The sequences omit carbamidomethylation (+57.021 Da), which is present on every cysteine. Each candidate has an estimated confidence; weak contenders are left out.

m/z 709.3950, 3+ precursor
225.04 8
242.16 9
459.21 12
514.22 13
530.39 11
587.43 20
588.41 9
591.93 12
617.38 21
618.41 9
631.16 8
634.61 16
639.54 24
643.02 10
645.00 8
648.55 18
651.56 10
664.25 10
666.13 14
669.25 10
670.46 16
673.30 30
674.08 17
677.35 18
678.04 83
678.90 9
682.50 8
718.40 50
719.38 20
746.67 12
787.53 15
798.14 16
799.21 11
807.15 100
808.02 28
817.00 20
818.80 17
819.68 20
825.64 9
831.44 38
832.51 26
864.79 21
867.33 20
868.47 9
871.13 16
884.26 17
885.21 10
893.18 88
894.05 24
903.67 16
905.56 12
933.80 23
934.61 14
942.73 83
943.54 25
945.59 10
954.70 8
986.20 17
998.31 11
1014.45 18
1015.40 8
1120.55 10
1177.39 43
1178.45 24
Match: [+42.0106]-LSVGDPTLDKNLLTSAAQIK (0.80)
Peak annotations:
- 225.04: b2-H2O+
- 242.16: y2-H2O+
- 459.21: y4+
- 514.22: b5+
- 530.39: y5+
- 591.93: b11++
- 617.38: y6+
- 618.41: y6+ isotope
- 648.55: b12++
- 651.56: y12++
- 718.40: y7+
- 719.38: y7+ isotope
- 807.15: y15++
- 825.64: b16-H2O++ or b8+
- 831.44: y8+
- 832.51: y8+ isotope
- 864.79: y16++
- 893.18: y17++
- 942.73: y18++
- 986.20: y19++

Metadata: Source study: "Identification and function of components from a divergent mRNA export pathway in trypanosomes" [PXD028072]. The analysed material came from Trypanosoma cruzi Dm28c. Experimental condition: strain: Dm28c; genotype: wild type. Enzyme: trypsin. The spectra were recorded on LTQ Orbitrap XL ETD. Fragment tolerance: 0.5 m/z.